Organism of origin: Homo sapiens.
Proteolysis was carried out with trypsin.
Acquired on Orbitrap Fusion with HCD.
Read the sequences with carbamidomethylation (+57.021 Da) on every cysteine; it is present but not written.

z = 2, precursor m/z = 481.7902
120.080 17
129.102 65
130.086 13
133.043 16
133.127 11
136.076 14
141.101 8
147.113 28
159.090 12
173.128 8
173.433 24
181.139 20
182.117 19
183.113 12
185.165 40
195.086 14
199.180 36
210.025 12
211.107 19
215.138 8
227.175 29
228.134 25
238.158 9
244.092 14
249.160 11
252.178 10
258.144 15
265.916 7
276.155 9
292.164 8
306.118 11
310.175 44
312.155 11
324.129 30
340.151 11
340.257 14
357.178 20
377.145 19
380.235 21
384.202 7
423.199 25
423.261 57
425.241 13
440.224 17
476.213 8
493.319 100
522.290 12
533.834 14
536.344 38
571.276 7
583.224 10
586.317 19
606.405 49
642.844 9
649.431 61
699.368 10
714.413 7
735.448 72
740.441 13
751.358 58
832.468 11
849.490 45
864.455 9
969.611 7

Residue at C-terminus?
The residue is arginine (R).

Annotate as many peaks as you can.
181.139 = y1; 252.178 = y2; 380.235 = y3; 493.319 = y4; 606.405 = y5; 735.448 = y6; 849.490 = y7; 228.134 = b2; 357.178 = b3; 832.468 = y7-NH3; 211.107 = b2-NH3; 340.151 = b3-NH3

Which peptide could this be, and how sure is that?
LNEILQAR[+6.0201] (99%)

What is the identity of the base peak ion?
m/z 493.319, ion y4, the last 4 residues (LQAR), charge 1+.

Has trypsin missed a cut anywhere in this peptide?
None were missed.

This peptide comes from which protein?
Eukaryotic translation initiation factor 3 subunit C-like protein (EIF3CL, B5ME19), residues 334 to 341; the same sequence is also encoded elsewhere (other genes: 1).